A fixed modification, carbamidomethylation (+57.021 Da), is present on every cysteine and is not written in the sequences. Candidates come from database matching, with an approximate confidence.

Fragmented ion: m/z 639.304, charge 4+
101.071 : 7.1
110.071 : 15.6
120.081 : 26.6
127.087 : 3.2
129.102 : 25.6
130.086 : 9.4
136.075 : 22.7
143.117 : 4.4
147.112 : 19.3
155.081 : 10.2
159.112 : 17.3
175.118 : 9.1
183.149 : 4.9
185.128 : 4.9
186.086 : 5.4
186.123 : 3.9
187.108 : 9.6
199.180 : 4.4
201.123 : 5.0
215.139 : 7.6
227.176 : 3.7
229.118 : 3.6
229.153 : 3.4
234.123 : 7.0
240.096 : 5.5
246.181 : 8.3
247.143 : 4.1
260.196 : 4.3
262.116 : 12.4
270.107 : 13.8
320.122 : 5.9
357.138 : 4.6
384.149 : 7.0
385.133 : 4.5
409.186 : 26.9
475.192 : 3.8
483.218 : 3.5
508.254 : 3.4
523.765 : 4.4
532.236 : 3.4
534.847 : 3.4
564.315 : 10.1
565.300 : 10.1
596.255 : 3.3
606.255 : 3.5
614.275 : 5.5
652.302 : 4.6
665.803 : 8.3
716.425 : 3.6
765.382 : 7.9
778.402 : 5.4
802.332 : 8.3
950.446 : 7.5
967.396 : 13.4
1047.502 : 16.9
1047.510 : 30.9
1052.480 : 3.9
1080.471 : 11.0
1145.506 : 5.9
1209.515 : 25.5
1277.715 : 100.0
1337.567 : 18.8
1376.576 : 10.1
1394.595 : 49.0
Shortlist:
  SVEM[+15.9949]HHETLEQGLPGDNVGFN[+0.9840]VK 50%
  SVEM[+15.9949]HHETLEQGLPGDN[+0.9840]VGFNVK 45%
Neutral mass: 2553.187 Da
Fragment matches for the leading candidate:
imm. Q	101.071
imm. H	110.071
imm. F	120.081
int PG-CO	127.087
y1-H2O	129.102
y1-NH3	130.086
y1	147.112
int PG	155.081
a2	159.112
int QG	186.086
b2	187.108
int VE-CO	201.123
int TL	215.139
int VE	229.118
y2-NH3	229.153
y2	246.181
int PGD	270.107
int GFN[+0.9840]	320.122
int PGDN	384.149
b8-H2O 2+	475.192
int PGDNV	483.218
y5	565.300
b10-H2O 2+	596.255
y7	778.402
y9	950.446
b8	967.396
y10	1047.510
a9	1052.480
b9	1080.471
b10	1209.515
b11	1337.567
b12-H2O	1376.576
b12	1394.595

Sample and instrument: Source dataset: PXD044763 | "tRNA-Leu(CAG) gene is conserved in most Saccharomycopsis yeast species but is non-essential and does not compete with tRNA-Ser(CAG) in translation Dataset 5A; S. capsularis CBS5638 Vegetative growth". The sample was prepared from Saccharomycopsis capsularis. Conditions of this sample: strain: CBS5638; material: cells; time: 3 days (vegetative growth); medium: YPD agar. Digested with trypsin. Instrument used: Q Exactive. The peak lists were processed by MaxQuant, which moves fragments of known charge to their 1+ m/z.